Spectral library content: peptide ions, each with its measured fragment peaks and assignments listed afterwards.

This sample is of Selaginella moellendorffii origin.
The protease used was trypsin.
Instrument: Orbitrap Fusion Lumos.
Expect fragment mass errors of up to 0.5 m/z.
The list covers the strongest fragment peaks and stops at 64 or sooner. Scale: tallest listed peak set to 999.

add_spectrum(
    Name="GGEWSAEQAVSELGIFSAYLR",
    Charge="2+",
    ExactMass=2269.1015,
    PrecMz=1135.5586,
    peaks=[(451.42, 83, "y3"), (609.45, 196, "y5"), (610.54, 86, "y5 iso1"), (717.53, 73, "b7"), (756.65, 761, "y6"), (757.63, 298, "y6 iso1"), (869.73, 168, "y7"), (870.83, 90, "y7 iso1"), (916.61, 151, "b9"), (926.77, 933, "y8"), (927.76, 337, "y8 iso1"), (997.69, 171, "b10-H2O"), (998.71, 121), (999.80, 76), (1014.53, 83), (1015.67, 470, "b10"), (1016.70, 221, "b10 iso1"), (1039.89, 433, "y9"), (1040.88, 243, "y9 iso1"), (1102.73, 117, "b11"), (1113.48, 74), (1114.60, 86), (1117.84, 190), (1118.77, 72), (1123.80, 99), (1168.91, 217, "y10"), (1169.87, 129, "y10 iso1"), (1213.82, 87, "b12-H2O"), (1231.81, 138, "b12"), (1232.83, 87, "b12 iso1"), (1238.04, 89), (1238.95, 72), (1255.90, 999, "y11"), (1256.94, 646, "y11 iso1"), (1257.92, 112), (1273.02, 244), (1273.95, 75), (1326.93, 149, "b13-H2O"), (1327.94, 127, "b13-H2O iso1"), (1344.10, 240), (1344.89, 465, "b13"), (1345.85, 232, "b13 iso1"), (1355.03, 353, "y12"), (1356.02, 254, "y12 iso1"), (1357.07, 77), (1401.94, 102, "b14"), (1426.11, 252, "y13"), (1427.09, 203, "y13 iso1"), (1428.10, 74), (1497.01, 118, "b15-H2O"), (1498.02, 85, "b15-H2O iso1"), (1515.02, 389, "b15"), (1515.98, 265, "b15 iso1"), (1535.14, 180), (1536.10, 313), (1537.12, 157), (1554.14, 192, "y14"), (1555.15, 129, "y14 iso1"), (1662.09, 150, "b16"), (1663.12, 130, "b16 iso1"), (1683.23, 86, "y15"), (1684.20, 94, "y15 iso1"), (1749.25, 72, "b17"), (1820.14, 75, "b18")]
)
Match probability: 99%